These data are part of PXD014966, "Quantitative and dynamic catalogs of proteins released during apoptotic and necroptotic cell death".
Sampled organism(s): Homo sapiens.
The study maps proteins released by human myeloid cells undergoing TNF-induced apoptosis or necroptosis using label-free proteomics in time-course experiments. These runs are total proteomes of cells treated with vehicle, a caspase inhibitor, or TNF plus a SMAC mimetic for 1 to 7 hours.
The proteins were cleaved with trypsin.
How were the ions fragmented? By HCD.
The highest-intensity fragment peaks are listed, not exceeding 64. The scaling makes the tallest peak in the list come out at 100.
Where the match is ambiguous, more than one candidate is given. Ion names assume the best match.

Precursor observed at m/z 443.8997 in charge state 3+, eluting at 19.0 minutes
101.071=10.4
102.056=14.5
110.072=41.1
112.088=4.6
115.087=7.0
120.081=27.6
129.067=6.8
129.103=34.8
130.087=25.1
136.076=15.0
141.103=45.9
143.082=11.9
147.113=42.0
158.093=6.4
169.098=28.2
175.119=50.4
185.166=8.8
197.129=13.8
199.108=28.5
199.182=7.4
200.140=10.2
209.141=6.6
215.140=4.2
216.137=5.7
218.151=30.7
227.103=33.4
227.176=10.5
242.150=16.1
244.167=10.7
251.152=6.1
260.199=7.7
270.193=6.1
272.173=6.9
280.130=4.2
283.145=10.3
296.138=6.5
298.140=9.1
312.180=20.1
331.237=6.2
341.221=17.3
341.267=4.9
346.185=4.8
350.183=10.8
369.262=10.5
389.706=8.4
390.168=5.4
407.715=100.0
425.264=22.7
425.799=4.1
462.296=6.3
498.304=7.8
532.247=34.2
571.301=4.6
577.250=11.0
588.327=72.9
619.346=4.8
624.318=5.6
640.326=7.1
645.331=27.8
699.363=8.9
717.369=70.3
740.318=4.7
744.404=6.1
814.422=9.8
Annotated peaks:
y1	147.113
y2	244.167
y3	341.221
b2	270.193
b3	369.262
b4	498.304
y1-H2O	129.103
y1-NH3	130.087
a3	341.267
Q immonium	101.071
E immonium	102.056
R-NH3 immonium	112.088
Peptide: RIVEQDTM(ox)PPK (prob. 90%)
Chemical formula: C56H96N16O19S
Calculated monoisotopic mass: 1328.6758 Da
Mass error: +1.1 ppm
Share of listed intensity explained: 17%
Bond coverage: 6 of 10
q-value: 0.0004
Stretches of unproven order: R1-I2, Q5-M8
Probably co-isolated: AAVLGENGR/2 at m/z 443.74, with b2 143.082, y1 175.119, b3 242.150, y3 346.185, y5 532.247, y6 645.331, y7 744.404